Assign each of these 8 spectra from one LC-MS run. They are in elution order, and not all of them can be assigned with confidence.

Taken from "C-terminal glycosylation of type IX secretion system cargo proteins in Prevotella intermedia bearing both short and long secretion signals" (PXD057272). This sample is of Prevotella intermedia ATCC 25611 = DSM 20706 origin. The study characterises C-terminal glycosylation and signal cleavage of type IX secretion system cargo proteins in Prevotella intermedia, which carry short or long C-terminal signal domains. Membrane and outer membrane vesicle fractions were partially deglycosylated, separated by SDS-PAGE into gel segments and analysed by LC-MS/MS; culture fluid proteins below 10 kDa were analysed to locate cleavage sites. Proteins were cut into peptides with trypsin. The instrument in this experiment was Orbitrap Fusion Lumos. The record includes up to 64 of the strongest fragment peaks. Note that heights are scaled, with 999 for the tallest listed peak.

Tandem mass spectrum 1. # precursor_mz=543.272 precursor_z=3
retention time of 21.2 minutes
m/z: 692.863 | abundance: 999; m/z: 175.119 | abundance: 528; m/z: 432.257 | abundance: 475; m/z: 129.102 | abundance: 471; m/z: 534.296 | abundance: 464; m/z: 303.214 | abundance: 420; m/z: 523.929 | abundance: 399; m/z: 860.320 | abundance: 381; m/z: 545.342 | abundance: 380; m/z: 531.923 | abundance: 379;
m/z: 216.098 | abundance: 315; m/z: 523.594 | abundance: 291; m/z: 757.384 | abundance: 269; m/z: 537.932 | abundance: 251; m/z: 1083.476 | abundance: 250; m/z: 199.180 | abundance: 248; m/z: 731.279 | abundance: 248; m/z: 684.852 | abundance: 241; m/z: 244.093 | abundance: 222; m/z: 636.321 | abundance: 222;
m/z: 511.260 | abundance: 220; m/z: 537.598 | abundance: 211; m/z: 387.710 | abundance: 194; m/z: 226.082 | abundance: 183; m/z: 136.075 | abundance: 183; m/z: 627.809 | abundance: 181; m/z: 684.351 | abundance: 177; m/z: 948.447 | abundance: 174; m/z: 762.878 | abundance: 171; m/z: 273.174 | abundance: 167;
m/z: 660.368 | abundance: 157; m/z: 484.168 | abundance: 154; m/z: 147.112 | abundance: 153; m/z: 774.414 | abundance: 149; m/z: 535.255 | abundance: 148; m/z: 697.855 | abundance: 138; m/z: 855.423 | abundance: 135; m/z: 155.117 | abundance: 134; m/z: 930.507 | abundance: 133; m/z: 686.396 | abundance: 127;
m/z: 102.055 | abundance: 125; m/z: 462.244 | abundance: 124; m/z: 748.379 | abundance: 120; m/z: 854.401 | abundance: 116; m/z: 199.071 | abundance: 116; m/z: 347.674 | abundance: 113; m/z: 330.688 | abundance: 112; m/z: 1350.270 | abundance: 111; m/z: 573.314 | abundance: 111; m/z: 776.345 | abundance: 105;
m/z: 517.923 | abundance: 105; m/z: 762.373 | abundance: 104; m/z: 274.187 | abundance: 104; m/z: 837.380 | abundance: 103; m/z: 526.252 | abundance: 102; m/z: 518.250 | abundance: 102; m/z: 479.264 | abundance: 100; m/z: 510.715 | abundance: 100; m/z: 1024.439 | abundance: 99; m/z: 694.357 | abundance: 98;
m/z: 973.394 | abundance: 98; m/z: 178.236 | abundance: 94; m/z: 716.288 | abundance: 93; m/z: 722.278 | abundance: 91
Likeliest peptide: NEIRPEDNDIEKR
ID confidence: secure
Runners-up: none found
Peak assignments: 692.86 -> y11++; 175.12 -> y1; 432.26 -> y3; 303.21 -> y2; 545.34 -> y4; 216.10 -> a2; 757.38 -> y12++; 537.93 -> precursor-NH3+++ M+1; 1083.48 -> b9; 684.85 -> y11-NH3++ M+1; 244.09 -> b2; 636.32 -> y10++; 537.60 -> precursor-NH3+++; 387.71 -> y6++; 226.08 -> b2-H2O; 627.81 -> y10-NH3++; 684.35 -> y11-NH3++; 273.17 -> y4++; 660.37 -> y5; 774.41 -> y6; 102.06 -> E immonium; 462.24 -> y11+++; 748.38 -> y12-H2O++; 854.40 -> b7; 330.69 -> y5++; 837.38 -> b7-NH3

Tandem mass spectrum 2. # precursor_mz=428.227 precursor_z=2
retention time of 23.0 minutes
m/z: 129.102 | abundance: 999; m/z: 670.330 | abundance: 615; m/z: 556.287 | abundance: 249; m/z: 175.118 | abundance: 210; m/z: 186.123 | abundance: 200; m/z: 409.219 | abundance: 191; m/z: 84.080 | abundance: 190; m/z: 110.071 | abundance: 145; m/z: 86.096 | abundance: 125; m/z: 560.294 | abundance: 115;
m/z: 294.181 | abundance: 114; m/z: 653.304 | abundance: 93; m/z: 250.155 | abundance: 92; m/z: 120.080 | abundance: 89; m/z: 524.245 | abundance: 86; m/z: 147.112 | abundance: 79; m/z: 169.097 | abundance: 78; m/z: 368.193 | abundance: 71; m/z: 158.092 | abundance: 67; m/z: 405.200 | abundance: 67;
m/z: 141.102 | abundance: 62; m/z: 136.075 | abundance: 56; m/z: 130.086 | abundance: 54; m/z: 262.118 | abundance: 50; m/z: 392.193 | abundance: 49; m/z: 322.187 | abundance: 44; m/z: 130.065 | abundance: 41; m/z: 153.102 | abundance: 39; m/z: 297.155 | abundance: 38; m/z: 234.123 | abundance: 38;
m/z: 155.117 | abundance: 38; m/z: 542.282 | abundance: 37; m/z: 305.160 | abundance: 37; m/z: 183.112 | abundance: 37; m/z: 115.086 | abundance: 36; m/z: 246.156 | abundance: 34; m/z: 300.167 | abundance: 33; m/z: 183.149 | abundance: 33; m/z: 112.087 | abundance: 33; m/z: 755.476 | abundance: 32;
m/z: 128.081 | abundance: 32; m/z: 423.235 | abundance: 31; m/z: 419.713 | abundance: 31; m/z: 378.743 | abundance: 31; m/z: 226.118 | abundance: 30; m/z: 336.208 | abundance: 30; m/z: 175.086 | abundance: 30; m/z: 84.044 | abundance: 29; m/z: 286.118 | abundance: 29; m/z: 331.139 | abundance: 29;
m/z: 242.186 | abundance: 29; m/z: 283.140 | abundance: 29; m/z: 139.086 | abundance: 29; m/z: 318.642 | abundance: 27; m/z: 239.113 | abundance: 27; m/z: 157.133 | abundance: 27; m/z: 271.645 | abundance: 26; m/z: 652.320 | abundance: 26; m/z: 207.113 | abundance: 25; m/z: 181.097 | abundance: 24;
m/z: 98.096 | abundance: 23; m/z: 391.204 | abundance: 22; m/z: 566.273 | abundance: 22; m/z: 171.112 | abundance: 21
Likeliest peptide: GKNFSFR
ID confidence: secure
Runners-up: none found
Peak assignments: 670.33 -> y5; 556.29 -> y4; 175.12 -> y1; 186.12 -> b2; 409.22 -> y3; 84.08 -> K-NH3 immonium; 653.30 -> y5-NH3; 120.08 -> F immonium; 169.10 -> b2-NH3; 158.09 -> y1-NH3; 392.19 -> y3-NH3; 322.19 -> y2; 305.16 -> y2-NH3; 300.17 -> b3; 112.09 -> R-NH3 immonium; 419.71 -> precursor-NH3++; 283.14 -> b3-NH3; 652.32 -> y5-H2O; 391.20 -> y3-H2O

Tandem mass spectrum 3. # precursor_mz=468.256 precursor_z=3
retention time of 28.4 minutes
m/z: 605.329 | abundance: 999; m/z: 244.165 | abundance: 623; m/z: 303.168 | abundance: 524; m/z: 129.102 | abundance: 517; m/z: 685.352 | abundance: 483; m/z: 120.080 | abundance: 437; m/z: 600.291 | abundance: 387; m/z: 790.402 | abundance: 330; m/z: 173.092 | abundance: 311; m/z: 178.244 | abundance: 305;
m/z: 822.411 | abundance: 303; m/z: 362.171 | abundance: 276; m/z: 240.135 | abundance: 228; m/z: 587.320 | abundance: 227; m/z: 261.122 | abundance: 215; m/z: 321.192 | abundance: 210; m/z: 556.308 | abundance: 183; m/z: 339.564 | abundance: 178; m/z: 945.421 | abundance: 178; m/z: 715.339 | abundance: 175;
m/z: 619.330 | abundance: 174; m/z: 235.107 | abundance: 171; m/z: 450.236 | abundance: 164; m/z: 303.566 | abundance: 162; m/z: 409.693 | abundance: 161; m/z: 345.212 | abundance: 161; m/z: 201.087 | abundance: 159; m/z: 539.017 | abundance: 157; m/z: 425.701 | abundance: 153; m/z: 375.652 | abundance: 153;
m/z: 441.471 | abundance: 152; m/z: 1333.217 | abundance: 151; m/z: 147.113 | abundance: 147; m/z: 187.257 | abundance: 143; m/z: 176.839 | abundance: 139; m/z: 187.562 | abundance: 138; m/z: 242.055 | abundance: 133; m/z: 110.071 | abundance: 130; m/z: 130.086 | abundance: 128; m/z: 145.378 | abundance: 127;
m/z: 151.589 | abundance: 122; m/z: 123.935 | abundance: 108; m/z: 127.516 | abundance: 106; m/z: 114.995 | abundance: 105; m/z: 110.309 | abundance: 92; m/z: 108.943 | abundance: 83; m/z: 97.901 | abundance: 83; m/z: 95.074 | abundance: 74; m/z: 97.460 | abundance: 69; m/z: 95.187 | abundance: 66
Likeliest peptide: AEQKVEIPYTPK
ID confidence: secure
Runners-up: none found
Peak assignments: 605.33 -> y5; 244.17 -> y2; 303.17 -> y5++; 129.10 -> y1-H2O; 685.35 -> b6; 173.09 -> a2; 362.17 -> internal PYT; 587.32 -> y5-H2O; 556.31 -> b5; 345.21 -> y3; 201.09 -> b2; 147.11 -> y1; 130.09 -> y1-NH3

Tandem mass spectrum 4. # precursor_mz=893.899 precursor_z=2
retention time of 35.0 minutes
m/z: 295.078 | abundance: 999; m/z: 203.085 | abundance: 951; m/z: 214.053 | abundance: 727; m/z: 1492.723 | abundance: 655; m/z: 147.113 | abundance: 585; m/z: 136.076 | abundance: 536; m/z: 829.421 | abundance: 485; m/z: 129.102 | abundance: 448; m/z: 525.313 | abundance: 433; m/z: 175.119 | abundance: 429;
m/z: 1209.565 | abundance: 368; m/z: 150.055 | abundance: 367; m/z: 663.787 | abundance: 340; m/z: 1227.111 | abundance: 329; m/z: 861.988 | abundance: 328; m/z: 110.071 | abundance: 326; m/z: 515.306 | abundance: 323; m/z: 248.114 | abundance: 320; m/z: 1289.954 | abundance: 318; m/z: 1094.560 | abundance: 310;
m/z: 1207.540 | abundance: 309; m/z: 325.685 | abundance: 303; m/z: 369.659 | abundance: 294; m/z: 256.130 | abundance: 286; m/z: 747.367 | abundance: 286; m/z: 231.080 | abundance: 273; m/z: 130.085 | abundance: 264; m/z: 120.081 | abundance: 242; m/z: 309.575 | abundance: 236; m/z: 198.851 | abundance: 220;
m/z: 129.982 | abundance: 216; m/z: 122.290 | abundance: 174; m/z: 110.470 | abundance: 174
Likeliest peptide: M[+15.9949]M[+15.9949]PWDTAYYAHQLK
ID confidence: probable
Runners-up: none found
Peak assignments: 295.08 -> b2; 1492.72 -> y12; 147.11 -> y1; 136.08 -> Y immonium; 129.10 -> y1-H2O; 525.31 -> y4; 110.07 -> H immonium; 1094.56 -> y9; 231.08 -> b2-CH4SO; 130.09 -> y1-NH3

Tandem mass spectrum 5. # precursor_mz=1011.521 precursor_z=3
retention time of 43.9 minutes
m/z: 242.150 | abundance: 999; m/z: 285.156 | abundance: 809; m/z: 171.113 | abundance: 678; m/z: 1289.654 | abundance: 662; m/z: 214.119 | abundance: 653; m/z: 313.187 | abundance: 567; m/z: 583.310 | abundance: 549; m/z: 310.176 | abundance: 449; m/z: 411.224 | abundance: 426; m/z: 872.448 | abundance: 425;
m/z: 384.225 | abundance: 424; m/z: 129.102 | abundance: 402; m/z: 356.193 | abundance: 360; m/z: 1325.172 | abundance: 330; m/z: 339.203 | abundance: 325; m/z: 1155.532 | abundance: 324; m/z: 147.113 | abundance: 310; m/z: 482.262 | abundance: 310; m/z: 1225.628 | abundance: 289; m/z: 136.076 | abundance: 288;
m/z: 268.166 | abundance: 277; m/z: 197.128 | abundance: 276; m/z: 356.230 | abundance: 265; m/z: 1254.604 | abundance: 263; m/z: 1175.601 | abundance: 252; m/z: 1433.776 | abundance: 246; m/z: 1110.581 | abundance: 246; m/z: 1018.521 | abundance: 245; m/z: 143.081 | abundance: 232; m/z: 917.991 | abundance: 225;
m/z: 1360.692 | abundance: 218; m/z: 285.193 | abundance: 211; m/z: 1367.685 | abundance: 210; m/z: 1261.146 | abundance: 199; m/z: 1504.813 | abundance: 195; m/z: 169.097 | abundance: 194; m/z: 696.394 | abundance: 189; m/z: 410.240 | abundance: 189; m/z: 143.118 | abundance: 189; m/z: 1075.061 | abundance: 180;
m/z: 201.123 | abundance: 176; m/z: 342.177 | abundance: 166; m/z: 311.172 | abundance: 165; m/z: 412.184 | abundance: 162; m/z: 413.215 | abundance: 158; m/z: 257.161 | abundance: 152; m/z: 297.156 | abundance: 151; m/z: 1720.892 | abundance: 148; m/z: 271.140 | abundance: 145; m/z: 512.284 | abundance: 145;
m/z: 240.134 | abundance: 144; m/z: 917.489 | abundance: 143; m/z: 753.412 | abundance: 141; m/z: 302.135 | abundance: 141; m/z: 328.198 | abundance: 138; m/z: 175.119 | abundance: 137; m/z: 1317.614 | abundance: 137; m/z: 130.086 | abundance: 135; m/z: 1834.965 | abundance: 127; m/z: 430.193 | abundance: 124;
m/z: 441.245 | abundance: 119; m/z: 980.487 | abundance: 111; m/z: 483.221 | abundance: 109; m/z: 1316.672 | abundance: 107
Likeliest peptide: VAAAAAGATEALSDLSEAPNRQEIITATYK
ID confidence: secure
Runners-up: none found
Peak assignments: 242.15 -> b3; 285.16 -> internal AAAA; 171.11 -> b2; 1289.65 -> y24++; 214.12 -> internal AAA; 313.19 -> b4; 310.18 -> y2; 411.22 -> y3; 384.23 -> b5; 129.10 -> y1-H2O; 1325.17 -> y25++; 147.11 -> y1; 482.26 -> y4; 1225.63 -> b25++; 136.08 -> Y immonium; 356.23 -> a5; 1433.78 -> y12; 1110.58 -> y20++; 1018.52 -> y18++; 143.08 -> internal AA; 917.99 -> y16++ M+1; 1360.69 -> y26++; 285.19 -> a4; 1261.15 -> y23++; 1504.81 -> y13; 169.10 -> internal AP; 696.39 -> y6; 143.12 -> a2; 1075.06 -> y19++; 201.12 -> internal LS; 412.18 -> internal EAPN; 1720.89 -> y15; 271.14 -> internal AAAG; 512.28 -> b7; 917.49 -> y16++; 302.14 -> internal ATE; 130.09 -> y1-NH3

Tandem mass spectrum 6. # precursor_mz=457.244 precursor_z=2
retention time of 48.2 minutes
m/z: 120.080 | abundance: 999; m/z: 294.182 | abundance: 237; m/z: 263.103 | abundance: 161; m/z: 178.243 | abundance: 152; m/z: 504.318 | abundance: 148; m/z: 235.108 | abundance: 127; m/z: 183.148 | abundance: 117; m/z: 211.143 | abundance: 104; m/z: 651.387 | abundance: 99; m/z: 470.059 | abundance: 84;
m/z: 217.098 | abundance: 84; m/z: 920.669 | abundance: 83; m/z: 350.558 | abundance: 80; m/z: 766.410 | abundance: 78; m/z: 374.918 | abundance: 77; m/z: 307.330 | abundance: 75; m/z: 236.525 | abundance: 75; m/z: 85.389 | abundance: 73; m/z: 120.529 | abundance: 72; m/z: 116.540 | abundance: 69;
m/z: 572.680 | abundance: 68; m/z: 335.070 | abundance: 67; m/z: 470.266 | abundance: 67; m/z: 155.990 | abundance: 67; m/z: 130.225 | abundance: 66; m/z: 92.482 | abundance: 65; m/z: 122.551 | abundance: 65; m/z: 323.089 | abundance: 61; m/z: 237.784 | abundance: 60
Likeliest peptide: FDFPIFK
ID confidence: secure
Runners-up: none found
Peak assignments: 120.08 -> F immonium; 294.18 -> y2; 263.10 -> b2; 504.32 -> y4; 235.11 -> a2; 183.15 -> internal PI-CO; 211.14 -> internal PI; 651.39 -> y5; 766.41 -> y6

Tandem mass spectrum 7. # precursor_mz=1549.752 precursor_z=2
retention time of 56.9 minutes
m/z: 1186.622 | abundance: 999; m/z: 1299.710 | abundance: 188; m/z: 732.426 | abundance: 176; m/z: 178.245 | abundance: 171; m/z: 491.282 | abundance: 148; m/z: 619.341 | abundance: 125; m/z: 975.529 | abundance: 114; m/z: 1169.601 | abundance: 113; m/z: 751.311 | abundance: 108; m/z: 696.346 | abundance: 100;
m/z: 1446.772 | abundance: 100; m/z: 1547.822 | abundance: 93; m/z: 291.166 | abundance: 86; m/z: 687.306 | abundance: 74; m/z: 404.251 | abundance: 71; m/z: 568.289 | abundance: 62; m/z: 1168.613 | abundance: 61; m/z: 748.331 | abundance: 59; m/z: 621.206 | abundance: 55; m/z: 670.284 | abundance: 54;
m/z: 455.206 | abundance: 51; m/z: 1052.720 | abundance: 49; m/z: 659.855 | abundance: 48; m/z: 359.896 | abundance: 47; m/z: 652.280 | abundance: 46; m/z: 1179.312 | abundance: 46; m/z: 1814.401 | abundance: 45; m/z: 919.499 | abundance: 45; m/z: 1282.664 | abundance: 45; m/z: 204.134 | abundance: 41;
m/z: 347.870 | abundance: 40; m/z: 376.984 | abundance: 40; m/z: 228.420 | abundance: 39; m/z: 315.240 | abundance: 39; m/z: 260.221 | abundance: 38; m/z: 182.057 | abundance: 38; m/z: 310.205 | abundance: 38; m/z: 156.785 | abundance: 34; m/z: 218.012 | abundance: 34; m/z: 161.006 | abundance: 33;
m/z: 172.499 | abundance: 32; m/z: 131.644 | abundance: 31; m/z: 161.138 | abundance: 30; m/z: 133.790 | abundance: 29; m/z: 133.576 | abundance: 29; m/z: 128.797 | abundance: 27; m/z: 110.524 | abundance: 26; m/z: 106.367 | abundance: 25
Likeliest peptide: AM[+15.9949]GM[+15.9949]TNLSVNGTDNLTFLPNGWLQSLSGK
ID confidence: probable
Runners-up: none found
Peak assignments: 1186.62 -> y11; 1299.71 -> y12; 732.43 -> y7; 491.28 -> y5; 619.34 -> y6; 975.53 -> y9; 1169.60 -> y11-NH3; 751.31 -> b7; 696.35 -> internal PNGWLQ; 1446.77 -> y13; 1547.82 -> y14; 291.17 -> y3; 404.25 -> y4; 568.29 -> internal PNGWL; 1168.61 -> y11-H2O; 621.21 -> b6-NH3; 455.21 -> internal PNGW; 204.13 -> y2

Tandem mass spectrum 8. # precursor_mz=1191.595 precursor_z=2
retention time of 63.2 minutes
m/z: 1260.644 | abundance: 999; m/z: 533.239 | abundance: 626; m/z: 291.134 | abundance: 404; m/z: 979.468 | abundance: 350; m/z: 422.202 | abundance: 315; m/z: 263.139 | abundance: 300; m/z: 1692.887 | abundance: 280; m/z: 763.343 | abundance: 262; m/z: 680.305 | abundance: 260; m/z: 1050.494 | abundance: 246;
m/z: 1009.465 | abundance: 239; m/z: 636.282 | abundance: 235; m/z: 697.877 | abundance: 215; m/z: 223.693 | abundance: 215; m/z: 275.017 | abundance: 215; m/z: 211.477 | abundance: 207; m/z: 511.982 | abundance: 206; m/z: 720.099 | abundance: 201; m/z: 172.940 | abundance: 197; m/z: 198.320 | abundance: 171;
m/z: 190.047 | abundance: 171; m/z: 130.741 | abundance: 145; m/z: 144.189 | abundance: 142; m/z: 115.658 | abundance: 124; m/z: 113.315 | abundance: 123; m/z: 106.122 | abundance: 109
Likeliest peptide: VNPEYSEVKTLLYNPC[+57.0215]AAGTR
ID confidence: uncertain
Runners-up: none found
Peak assignments: 1260.64 -> b11; 422.20 -> b4-H2O; 1692.89 -> y15; 1009.47 -> y9